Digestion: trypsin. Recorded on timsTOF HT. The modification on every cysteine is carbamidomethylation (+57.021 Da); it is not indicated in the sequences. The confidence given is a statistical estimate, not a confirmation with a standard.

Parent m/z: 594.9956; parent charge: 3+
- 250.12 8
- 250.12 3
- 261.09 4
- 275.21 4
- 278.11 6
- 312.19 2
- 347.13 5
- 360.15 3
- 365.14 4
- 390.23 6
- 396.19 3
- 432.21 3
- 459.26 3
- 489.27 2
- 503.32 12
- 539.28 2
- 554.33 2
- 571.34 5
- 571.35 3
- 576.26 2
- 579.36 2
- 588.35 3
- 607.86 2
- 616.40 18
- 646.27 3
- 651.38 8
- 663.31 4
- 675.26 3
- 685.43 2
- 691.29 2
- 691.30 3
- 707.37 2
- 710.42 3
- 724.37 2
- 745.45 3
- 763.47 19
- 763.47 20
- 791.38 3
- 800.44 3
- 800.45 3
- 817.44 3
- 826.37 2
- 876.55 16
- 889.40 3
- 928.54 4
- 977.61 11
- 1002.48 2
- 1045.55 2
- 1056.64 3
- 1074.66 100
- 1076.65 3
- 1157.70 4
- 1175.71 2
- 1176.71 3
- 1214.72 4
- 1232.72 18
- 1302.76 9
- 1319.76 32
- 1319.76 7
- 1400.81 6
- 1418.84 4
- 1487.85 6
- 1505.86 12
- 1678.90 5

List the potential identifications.
* NYSVSGTPTIFLLDKK (0.99)

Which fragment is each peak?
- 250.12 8 a2
- 250.12 3 unknown
- 261.09 4 b2-NH3
- 275.21 4 y2
- 278.11 6 b2
- 312.19 2 int PTI
- 347.13 5 b3-H2O
- 360.15 3 unknown
- 365.14 4 b3
- 390.23 6 y3
- 396.19 3 unknown
- 432.21 3 unknown
- 459.26 3 int PTIF
- 489.27 2 int FLLD
- 503.32 12 y4
- 539.28 2 unknown
- 554.33 2 unknown
- 571.34 5 unknown
- 571.35 3 unknown
- 576.26 2 unknown
- 579.36 2 unknown
- 588.35 3 y10(2+)
- 607.86 2 y11-H2O(2+)
- 616.40 18 y5
- 646.27 3 unknown
- 651.38 8 y12-H2O(2+)
- 663.31 4 unknown
- 675.26 3 unknown
- 685.43 2 int PTIFLL
- 691.29 2 unknown
- 691.30 3 b7-H2O
- 707.37 2 unknown
- 710.42 3 unknown
- 724.37 2 unknown
- 745.45 3 unknown
- 763.47 19 unknown
- 763.47 20 y6
- 791.38 3 unknown
- 800.44 3 unknown
- 800.45 3 unknown
- 817.44 3 unknown
- 826.37 2 unknown
- 876.55 16 y7
- 889.40 3 b9-H2O
- 928.54 4 unknown
- 977.61 11 y8
- 1002.48 2 b10-H2O
- 1045.55 2 unknown
- 1056.64 3 y9-H2O
- 1074.66 100 y9
- 1076.65 3 unknown
- 1157.70 4 y10-H2O
- 1175.71 2 y10
- 1176.71 3 y10+i
- 1214.72 4 y11-H2O
- 1232.72 18 y11
- 1302.76 9 unknown
- 1319.76 32 y12
- 1319.76 7 unknown
- 1400.81 6 y13-H2O
- 1418.84 4 y13
- 1487.85 6 y14-H2O
- 1505.86 12 y14
- 1678.90 5 unknown

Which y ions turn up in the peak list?
y2, y3, y4, y5, y6, y7, y8, y9, y10, y11, y12, y13 and y14.

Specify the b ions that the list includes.
b2 and b3.

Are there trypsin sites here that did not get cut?
Yes; the enzyme missed 1, after K15.